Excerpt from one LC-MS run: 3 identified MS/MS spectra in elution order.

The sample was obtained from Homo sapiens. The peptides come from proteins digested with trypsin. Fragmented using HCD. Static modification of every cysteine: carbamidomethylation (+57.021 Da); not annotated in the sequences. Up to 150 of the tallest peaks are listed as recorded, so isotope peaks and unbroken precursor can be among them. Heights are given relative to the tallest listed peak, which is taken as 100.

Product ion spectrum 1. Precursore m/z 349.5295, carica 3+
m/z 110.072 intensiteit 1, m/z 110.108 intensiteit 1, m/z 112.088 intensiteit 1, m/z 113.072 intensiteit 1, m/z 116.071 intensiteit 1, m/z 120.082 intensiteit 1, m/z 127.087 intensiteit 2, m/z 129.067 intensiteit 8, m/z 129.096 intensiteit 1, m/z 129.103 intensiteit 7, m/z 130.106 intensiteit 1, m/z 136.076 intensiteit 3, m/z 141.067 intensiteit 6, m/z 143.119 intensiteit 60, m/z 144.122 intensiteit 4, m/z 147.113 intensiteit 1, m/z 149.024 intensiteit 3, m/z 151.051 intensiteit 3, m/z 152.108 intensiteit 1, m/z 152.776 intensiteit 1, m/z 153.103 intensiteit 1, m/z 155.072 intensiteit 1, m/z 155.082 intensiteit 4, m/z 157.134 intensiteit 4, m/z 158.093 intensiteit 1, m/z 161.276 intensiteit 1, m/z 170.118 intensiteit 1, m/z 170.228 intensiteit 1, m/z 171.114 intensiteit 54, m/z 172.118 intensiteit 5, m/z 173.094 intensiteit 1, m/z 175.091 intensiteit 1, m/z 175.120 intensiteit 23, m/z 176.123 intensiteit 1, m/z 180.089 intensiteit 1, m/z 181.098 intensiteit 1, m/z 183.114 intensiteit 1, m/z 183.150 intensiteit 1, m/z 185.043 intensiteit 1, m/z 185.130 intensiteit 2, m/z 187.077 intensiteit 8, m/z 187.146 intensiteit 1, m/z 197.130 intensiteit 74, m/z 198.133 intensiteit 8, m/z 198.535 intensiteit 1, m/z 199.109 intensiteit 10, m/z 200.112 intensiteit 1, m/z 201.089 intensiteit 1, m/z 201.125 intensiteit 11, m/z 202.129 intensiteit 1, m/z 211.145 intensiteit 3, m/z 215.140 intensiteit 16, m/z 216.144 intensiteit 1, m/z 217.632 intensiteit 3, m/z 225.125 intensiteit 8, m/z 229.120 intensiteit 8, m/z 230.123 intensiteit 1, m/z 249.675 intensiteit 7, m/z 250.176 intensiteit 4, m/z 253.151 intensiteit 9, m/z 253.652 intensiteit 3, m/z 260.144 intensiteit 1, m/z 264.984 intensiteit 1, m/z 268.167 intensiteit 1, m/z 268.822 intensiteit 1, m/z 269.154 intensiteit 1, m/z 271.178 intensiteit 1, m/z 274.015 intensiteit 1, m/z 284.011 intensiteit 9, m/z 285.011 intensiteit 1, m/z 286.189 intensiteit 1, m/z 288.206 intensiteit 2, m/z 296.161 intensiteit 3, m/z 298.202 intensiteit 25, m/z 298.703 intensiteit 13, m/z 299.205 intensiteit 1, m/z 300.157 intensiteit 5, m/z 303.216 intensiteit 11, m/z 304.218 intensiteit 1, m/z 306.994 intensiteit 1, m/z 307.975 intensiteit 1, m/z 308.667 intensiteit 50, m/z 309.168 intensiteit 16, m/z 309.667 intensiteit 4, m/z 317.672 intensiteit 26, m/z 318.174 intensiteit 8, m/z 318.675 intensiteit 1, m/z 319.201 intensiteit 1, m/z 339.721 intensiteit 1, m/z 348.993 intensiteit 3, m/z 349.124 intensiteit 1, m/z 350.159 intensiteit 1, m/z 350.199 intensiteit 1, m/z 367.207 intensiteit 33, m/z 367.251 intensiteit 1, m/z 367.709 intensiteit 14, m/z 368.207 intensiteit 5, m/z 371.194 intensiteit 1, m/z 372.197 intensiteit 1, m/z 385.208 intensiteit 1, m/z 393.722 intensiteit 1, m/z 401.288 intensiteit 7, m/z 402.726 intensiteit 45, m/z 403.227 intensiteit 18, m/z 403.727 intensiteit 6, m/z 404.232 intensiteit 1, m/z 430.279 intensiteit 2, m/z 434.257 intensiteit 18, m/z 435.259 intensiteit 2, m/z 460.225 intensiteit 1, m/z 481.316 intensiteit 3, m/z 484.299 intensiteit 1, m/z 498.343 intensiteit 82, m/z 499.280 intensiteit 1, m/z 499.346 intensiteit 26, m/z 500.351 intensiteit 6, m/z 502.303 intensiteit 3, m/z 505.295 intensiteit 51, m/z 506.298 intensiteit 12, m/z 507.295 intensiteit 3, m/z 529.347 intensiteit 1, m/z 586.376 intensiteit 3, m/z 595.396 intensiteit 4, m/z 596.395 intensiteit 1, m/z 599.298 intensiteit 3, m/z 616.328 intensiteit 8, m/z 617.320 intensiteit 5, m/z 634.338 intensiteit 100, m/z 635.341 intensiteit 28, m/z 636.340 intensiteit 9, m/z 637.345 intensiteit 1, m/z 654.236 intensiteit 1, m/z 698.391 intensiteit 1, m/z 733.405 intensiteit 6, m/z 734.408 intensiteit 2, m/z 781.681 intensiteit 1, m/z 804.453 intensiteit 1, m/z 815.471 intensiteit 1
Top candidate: ELAVEAMKR
ID confidence: 0.99
Calculated monoisotopic mass: 1045.5590 Da | Share of listed intensity explained: 64% | Bonds covered: 7 of 8 | Taxon: Homo sapiens
Assigned peaks: 112.09: imm(R-NH3); 143.12: AV-CO internal; 144.12: AV-CO internal+i; 157.13: LA-CO internal; 158.09: y1-NH3; 171.11: AV internal; 172.12: AV internal+i; 173.09: EA-CO internal; 175.12: y1; 176.12: y1+i; 185.13: LA internal; 201.09: EA internal; 201.13: VE-CO internal; 202.13: VE-CO internal+i; 215.14: a2; 216.14: a2+i; 217.63: y3^2; 225.13: b2-H2O; 229.12: VE internal; 230.12: VE internal+i; 253.15: y4^2; 253.65: y4^2+i; 260.14: MK internal; 268.82: y7^3; 269.15: y7^3+i; 286.19: y2-NH3; 296.16: b3-H2O; 300.16: AVE internal; 303.22: y2; 304.22: y2+i; 308.67: y5-H2O^2; 309.17: y5-H2O^2+i; 309.67: y5-H2O^2+2i; 317.67: y5^2; 318.17: y5^2+i; 318.68: y5^2+2i; 367.21: y6^2; 367.71: y6^2+i; 368.21: y6^2+2i; 371.19: AVEA internal; 393.72: y7-H2O^2; 402.73: y7^2; 403.23: y7^2+i; 403.73: y7^2+2i; 404.23: y7^2+3i; 434.26: y3; 435.26: y3+i; 460.23: EAMK internal; 505.30: y4; 506.30: y4+i; 616.33: y5-H2O; 634.34: y5; 635.34: y5+i; 636.34: y5+2i; 637.35: y5+3i; 733.41: y6; 734.41: y6+i

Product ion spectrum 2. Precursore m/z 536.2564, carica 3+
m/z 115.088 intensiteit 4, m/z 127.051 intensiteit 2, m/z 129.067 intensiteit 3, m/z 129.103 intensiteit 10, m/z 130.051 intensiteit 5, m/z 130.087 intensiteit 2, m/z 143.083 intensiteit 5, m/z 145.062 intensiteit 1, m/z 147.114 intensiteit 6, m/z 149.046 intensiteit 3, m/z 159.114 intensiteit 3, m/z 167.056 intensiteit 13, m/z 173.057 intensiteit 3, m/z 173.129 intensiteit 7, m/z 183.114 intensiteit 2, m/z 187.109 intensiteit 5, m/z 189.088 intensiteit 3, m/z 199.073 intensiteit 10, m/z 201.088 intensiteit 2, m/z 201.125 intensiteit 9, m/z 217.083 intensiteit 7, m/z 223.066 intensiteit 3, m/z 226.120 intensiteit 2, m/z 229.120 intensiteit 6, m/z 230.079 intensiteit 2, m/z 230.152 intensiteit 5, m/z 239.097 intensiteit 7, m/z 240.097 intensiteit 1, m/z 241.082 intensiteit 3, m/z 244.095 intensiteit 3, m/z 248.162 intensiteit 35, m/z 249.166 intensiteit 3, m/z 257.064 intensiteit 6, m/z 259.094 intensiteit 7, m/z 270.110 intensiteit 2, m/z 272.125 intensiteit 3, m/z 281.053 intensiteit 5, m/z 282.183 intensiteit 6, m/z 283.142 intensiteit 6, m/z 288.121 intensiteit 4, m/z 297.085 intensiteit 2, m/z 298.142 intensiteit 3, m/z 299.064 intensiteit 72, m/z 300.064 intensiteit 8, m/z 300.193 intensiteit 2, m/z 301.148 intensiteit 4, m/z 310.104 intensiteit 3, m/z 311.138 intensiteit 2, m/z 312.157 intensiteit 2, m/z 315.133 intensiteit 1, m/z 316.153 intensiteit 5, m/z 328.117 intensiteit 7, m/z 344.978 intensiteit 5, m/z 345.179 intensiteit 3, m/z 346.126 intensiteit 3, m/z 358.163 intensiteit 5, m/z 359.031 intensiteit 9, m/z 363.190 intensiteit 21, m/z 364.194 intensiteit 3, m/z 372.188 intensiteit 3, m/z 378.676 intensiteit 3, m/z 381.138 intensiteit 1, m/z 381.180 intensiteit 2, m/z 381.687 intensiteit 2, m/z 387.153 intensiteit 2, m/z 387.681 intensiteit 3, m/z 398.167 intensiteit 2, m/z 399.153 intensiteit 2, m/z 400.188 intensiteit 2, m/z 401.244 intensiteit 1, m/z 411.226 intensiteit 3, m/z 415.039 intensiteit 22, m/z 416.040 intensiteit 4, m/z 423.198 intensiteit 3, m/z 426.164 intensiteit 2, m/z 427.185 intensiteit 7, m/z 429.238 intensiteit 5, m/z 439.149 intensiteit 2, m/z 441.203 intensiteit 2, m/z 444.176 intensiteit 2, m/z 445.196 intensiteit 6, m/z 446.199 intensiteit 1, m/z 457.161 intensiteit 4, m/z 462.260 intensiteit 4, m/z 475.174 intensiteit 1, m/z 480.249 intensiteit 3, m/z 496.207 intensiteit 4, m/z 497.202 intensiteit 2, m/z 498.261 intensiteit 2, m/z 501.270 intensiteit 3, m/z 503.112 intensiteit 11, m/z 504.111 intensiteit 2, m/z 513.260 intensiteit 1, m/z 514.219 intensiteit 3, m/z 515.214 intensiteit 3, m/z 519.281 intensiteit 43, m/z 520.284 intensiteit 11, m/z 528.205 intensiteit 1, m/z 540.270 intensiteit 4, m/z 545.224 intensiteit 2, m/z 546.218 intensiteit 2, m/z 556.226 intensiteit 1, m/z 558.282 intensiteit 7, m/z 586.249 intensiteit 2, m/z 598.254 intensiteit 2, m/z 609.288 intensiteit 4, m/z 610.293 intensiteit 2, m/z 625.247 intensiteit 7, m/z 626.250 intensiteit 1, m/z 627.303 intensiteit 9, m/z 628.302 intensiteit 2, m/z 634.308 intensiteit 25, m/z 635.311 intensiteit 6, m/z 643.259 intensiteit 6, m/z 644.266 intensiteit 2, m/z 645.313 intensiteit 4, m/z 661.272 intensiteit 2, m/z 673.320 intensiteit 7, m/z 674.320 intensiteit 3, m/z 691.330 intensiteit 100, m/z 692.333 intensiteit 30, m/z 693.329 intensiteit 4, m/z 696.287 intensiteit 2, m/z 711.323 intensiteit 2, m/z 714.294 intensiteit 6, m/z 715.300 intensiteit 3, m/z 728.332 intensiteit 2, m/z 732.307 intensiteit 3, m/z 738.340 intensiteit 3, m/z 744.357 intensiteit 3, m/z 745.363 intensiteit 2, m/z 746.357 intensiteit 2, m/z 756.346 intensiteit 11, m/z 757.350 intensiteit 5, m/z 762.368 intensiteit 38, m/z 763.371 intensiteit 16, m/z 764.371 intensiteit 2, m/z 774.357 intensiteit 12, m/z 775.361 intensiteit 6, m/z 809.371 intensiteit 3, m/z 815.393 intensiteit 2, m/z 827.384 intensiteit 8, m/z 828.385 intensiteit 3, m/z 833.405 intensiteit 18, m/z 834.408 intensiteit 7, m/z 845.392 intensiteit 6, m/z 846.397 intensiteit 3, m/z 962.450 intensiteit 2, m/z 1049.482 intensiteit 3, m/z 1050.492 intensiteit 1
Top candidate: LSVEESEAAGDGVDTK
ID confidence: 0.99
Calculated monoisotopic mass: 1605.7370 Da | Share of listed intensity explained: 67% | Bonds covered: 14 of 15 | Taxon: Homo sapiens
Assigned peaks: 115.09: AA-CO internal; 129.07: AG internal; 129.10: y1-H2O; 130.09: y1-NH3; 143.08: AA internal; 145.06: GD-CO internal; 147.11: y1; 159.11: SV-CO internal; 173.06: GD internal; 173.13: a2; 183.11: b2-H2O; 187.11: SV internal; 189.09: ES-CO internal; 199.07: ES-H2O internal; 201.09: EA internal; 201.13: b2; 217.08: ES internal; 229.12: VE internal; 230.08: GDG internal; 230.15: y2-H2O; 241.08: EE-H2O internal; 244.10: AGD internal; 248.16: y2; 249.17: y2+i; 259.09: EE internal; 270.11: SEA-H2O internal; 272.13: EAA internal; 282.18: b3-H2O; 288.12: SEA internal; 298.14: SVE-H2O internal; 300.19: b3; 315.13: AAGD internal; 316.15: SVE internal; 328.12: EES-H2O internal; 345.18: y3-H2O; 346.13: EES internal; 358.16: VEE internal; 363.19: y3; 364.19: y3+i; 381.69: y8^2; 387.15: DGVD internal; 401.24: a4; 411.23: b4-H2O; 429.24: b4; 445.20: SVEE internal; 446.20: SVEE internal+i; 462.26: y4; 475.17: EESE internal; 501.27: y5-H2O; 519.28: y5; 520.28: y5+i; 540.27: b5-H2O; 558.28: b5; 627.30: b6-H2O; 628.30: b6-H2O+i; 634.31: y6; 635.31: y6+i; 645.31: b6; 673.32: y7-H2O; 674.32: y7-H2O+i; 691.33: y7; 692.33: y7+i; 738.34: y15-H2O^2; 744.36: y8-H2O; 745.36: y8-H2O+i; 746.36: a7; 756.35: b7-H2O; 757.35: b7-H2O+i; 762.37: y8; 763.37: y8+i; 764.37: y8+2i; 774.36: b7; 775.36: b7+i; 815.39: y9-H2O; 827.38: b8-H2O; 828.39: b8-H2O+i; 833.41: y9; 834.41: y9+i; 845.39: b8; 846.40: b8+i; 962.45: y10; 1049.48: y11; 1050.49: y11+i

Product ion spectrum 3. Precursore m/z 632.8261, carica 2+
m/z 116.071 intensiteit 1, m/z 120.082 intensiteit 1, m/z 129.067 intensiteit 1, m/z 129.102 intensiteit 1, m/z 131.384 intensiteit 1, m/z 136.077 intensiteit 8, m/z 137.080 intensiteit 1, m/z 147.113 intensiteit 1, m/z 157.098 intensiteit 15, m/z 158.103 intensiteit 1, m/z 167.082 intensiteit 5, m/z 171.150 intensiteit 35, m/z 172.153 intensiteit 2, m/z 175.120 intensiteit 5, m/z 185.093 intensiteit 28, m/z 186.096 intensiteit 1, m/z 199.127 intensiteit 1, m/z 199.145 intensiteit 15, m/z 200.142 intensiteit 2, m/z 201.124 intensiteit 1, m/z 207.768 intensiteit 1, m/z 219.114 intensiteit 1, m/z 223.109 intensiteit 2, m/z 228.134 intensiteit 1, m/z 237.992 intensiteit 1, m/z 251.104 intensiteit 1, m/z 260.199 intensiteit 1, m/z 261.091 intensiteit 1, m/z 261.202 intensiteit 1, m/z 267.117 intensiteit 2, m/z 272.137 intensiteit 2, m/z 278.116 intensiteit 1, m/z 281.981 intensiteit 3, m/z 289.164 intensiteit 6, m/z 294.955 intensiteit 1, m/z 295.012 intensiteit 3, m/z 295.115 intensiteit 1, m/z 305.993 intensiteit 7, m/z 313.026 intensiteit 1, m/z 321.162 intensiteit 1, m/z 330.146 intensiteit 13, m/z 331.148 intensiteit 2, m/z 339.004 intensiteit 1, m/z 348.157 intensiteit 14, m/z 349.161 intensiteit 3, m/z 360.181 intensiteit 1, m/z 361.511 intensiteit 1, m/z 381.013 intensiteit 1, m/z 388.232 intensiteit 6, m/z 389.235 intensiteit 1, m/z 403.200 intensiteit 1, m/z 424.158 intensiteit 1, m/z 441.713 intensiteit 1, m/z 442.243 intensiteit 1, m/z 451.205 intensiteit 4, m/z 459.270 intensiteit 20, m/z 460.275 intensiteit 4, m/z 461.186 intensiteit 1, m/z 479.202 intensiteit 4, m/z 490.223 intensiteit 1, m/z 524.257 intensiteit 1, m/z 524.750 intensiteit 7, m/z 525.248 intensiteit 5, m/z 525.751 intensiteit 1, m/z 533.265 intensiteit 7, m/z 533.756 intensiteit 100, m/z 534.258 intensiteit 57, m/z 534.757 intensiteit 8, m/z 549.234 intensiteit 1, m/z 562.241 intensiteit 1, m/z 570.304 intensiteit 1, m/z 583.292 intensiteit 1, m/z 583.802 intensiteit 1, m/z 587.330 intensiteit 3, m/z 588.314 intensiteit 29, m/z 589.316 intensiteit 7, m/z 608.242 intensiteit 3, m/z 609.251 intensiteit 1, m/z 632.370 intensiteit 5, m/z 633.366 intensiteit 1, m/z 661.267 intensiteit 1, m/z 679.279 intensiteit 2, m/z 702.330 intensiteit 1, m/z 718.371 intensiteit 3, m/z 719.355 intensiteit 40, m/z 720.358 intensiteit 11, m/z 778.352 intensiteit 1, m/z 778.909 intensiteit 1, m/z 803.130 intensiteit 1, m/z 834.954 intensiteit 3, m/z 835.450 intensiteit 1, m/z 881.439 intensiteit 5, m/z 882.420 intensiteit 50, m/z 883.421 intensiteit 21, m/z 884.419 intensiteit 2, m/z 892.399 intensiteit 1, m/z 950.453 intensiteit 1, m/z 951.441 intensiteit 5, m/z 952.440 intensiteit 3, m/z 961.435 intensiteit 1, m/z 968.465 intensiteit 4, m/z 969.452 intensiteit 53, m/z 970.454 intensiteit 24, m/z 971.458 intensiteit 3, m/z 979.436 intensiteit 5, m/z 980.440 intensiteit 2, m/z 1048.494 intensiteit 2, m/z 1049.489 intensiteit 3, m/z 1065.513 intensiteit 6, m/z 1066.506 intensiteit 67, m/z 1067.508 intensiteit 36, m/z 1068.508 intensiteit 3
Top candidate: VVPSYMQ[Deamidated]AVNR
ID confidence: 0.99
Calculated monoisotopic mass: 1263.6282 Da | Share of listed intensity explained: 89% | Bonds covered: 10 of 10 | Taxon: Homo sapiens
Assigned peaks: 136.08: imm(Y); 137.08: imm(Y)+i; 157.10: PS-CO internal; 158.10: PS-CO internal+i; 167.08: PS-H2O internal; 171.15: a2; 172.15: a2+i; 175.12: y1; 185.09: PS internal; 186.10: PS internal+i; 199.15: b2; 223.11: SY-CO internal; 251.10: SY internal; 261.09: MQ[Deamidated] internal; 267.12: YM-CO internal; 272.14: y2-NH3; 289.16: y2; 295.12: YM internal; 330.15: PSY-H2O internal; 331.15: PSY-H2O internal+i; 348.16: PSY internal; 349.16: PSY internal+i; 360.18: y6^2; 388.23: y3; 389.24: y3+i; 424.16: YMQ[Deamidated] internal; 441.71: y7^2; 442.24: y4-NH3; 459.27: y4; 460.28: y4+i; 479.20: PSYM internal; 524.75: y9-H2O^2; 525.25: y9-H2O^2+i; 525.75: y9-H2O^2+2i; 533.76: y9^2; 534.26: y9^2+i; 534.76: y9^2+2i; 583.29: y10^2; 588.31: y5; 589.32: y5+i; 608.24: PSYMQ[Deamidated] internal; 609.25: PSYMQ[Deamidated] internal+i; 679.28: PSYMQ[Deamidated]A internal; 702.33: y6-NH3; 719.36: y6; 720.36: y6+i; 882.42: y7; 883.42: y7+i; 884.42: y7+2i; 951.44: y8-H2O; 952.44: y8-H2O+i; 969.45: y8; 970.45: y8+i; 971.46: y8+2i; 1048.49: y9-H2O; 1066.51: y9; 1067.51: y9+i; 1068.51: y9+2i